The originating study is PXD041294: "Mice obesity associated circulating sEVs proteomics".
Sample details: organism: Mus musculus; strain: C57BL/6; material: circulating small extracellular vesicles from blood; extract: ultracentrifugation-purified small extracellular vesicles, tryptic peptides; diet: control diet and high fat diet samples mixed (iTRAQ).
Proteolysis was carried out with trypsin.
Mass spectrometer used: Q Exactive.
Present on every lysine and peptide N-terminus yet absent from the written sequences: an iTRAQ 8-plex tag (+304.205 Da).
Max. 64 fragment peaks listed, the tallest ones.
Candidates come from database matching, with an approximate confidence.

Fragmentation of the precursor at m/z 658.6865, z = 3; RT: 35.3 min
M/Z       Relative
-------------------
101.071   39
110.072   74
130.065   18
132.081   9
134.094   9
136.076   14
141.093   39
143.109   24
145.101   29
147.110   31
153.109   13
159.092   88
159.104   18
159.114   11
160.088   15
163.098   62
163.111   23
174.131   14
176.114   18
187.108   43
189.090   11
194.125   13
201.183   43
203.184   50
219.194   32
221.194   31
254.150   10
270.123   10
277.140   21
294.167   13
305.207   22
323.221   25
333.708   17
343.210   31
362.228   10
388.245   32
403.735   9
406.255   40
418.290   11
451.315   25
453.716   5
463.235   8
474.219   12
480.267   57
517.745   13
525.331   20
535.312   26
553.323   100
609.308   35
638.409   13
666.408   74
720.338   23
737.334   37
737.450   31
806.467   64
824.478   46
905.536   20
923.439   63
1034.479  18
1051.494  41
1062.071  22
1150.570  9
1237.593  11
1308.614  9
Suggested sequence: TFLASVQWQEHRPA
Confidence: 0.99
Lower-ranked matches: none
Mods: only the fixed ones | Mass error: -2.5 ppm | Bonds covered: 11 of 13 | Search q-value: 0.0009 | Measured neutral mass: 1973.038 Da | Order taken from the database: W8-Q9, P13-A14
Marked peaks:
Q immonium	101.071
H immonium	110.072
W immonium	159.092
y2	187.108
internal HR	294.167
y3	343.210
b1	406.255
y7-NH3^2	453.716
y4-NH3	463.235
y4	480.267
y8-NH3^2	517.745
a2	525.331
b2-H2O	535.312
b2	553.323
y5	609.308
a3	638.409
b3	666.408
y6-NH3	720.338
b4	737.450
b5-H2O	806.467
b5	824.478
b6-H2O	905.536
y7	923.439
y8-NH3	1034.479
y8	1051.494
y9	1150.570
y10	1237.593